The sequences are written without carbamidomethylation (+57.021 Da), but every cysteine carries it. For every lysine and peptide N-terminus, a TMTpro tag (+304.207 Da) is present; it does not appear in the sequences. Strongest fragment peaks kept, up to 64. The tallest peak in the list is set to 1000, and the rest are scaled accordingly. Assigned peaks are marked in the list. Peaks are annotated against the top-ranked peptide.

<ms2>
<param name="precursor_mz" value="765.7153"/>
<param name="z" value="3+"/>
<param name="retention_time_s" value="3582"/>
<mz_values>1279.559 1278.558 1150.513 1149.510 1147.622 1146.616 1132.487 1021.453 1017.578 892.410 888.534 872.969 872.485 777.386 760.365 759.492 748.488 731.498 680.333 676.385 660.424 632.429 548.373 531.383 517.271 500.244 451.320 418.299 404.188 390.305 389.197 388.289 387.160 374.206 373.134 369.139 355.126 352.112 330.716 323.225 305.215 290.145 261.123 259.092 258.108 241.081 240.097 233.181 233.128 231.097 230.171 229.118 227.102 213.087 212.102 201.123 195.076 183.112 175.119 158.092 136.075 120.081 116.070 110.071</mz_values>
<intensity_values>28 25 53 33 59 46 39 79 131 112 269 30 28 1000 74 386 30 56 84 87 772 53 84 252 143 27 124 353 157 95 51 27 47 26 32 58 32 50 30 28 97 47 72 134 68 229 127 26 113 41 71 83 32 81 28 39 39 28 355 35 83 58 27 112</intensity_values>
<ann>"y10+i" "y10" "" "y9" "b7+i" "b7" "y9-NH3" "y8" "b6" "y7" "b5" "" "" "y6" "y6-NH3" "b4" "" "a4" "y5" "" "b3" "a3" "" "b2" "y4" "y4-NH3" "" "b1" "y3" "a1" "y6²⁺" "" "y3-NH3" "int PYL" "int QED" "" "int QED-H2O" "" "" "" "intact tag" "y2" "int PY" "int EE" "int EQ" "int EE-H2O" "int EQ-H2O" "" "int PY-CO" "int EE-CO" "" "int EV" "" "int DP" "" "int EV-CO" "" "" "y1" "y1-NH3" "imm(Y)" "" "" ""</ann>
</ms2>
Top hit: IIEVEEEQEDPYLNDR (confident, 99%)
Error: +0.1 ppm
Share of listed intensity explained: 85%
Cleavages seen: 15 of 15
From protein: Fibulin-1 (FBLN1, P23142)
Protein's organism: Homo sapiens
Precursor neutral mass: 2294.124 Da
Order not fixed by the main ion series: none

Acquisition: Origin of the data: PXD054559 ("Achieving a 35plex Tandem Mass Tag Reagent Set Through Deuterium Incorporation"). Organism(s): Homo sapiens. Sample details: material: cells. Digestion: trypsin. MS/MS fragmentation: HCD.